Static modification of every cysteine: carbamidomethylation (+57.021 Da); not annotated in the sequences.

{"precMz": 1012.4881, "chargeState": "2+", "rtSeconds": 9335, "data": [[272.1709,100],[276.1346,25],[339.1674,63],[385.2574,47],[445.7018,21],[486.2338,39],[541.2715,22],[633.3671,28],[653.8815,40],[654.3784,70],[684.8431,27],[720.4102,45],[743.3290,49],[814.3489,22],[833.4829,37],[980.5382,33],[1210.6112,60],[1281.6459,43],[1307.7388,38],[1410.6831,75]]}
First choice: [Gln->pyro-Glu]-QNLFQEADDFLSTFLPR (prob. 99%)
Mods: cyclisation to pyroglutamate on the N-terminus; Error: -3.5 ppm; Backbone bonds with an ion: 11 of 16; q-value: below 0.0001; Source protein: Proteasome activator complex subunit 2 (Psme2, G3HDE3); Organism: Cricetulus griseus; Precursor neutral mass: 2022.962 Da
Assignments:
272.1709 y2
276.1346 int(FQ)
339.1674 b3
385.2574 y3
486.2338 b4
633.3671 y5
720.4102 y6
743.3290 b6
833.4829 y7
980.5382 y8
1210.6112 y10
1281.6459 y11
1410.6831 y12

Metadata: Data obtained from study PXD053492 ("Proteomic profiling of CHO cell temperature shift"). The sample was taken from Cricetulus griseus. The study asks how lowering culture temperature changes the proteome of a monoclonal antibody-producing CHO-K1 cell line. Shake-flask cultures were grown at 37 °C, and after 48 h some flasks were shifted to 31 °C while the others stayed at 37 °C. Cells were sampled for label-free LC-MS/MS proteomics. The sample: strain: CHO-K1 (monoclonal antibody producing); material: cells; medium: SFM-II; treatment: temperature shift to 31 °C. Enzyme: trypsin. The fragmentation method was HCD, and the measurements were made on Orbitrap Eclipse.